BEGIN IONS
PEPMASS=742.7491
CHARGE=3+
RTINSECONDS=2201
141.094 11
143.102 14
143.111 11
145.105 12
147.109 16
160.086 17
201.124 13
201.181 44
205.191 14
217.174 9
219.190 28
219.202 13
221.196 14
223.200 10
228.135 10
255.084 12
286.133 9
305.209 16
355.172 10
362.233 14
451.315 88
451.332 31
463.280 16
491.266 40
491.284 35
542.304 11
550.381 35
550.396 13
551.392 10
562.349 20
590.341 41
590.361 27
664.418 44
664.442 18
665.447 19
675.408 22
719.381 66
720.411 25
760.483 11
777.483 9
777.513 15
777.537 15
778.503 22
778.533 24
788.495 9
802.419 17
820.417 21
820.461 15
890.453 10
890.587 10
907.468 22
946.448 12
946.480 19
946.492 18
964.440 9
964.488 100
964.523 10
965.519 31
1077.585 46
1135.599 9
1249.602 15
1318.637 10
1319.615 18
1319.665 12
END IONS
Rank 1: [+304.2054]-GEVETSGIGDSILNVK[+304.2054], 0.99
Mods: an iTRAQ 8-plex tag on the N-terminus and an iTRAQ 8-plex tag on K16
Molecular formula: C82[13C]14H164N24[15N]2O33
Explained intensity: 48%
Taxon: Mus musculus
Observed mass: 2225.225 Da
Matched peaks: 964.488: b7, 451.315: y1, 719.381: b4, 1077.585: b8, 664.418: y3, 590.341: b3, 491.284: b2, 550.381: y2, 907.468: b6, 820.417: b5, 562.349: a3, 946.480: b7-H2O, 802.419: b5-H2O, 305.209: whole tag, 463.280: a2, 777.513: y4, 1249.602: b10, 362.233: b1, 760.483: y4-NH3, 890.587: y5, 1318.637: b11-H2O

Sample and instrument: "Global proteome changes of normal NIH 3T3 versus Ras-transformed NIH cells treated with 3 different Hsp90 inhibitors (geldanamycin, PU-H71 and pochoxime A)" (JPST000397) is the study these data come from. The sample originates from Mus musculus. Digestion was done with trypsin. The instrument used was TripleTOF 5600.